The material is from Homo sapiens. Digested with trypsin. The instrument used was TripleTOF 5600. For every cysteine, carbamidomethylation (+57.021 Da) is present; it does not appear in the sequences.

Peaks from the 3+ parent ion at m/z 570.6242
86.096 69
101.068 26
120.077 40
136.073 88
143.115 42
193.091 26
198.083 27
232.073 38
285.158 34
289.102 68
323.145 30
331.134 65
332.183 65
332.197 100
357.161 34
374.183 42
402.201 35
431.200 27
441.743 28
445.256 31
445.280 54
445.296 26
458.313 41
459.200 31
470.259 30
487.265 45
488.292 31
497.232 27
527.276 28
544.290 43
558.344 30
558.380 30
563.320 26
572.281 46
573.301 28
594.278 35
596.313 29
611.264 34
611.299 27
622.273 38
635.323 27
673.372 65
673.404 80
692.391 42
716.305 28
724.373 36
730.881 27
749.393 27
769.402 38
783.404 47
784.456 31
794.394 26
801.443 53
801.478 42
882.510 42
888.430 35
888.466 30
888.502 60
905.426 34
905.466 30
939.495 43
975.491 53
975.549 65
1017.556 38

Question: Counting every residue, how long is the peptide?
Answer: The peptide is 16 residues long.

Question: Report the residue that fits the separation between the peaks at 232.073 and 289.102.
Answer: A residue mass of 57.021, that of glycine (G), matches the observed gap of 57.029.

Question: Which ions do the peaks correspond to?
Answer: 332.197 -> y3, 445.280 -> y4, 673.372 -> y6, 801.443 -> y7, 888.466 -> y8, 975.491 -> y9, 232.073 -> b2, 289.102 -> b3, 572.281 -> b6, 730.881 -> y14-H2O^2, 544.290 -> a6, 470.259 -> internal-QDLI, 86.096 -> imm(L/I), 136.073 -> imm(Y)

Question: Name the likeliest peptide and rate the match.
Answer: ACGLLGYSSQDLIGQK
Certainty: high, 98%
Runners-up: none

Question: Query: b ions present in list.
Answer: b2, b3 and b6.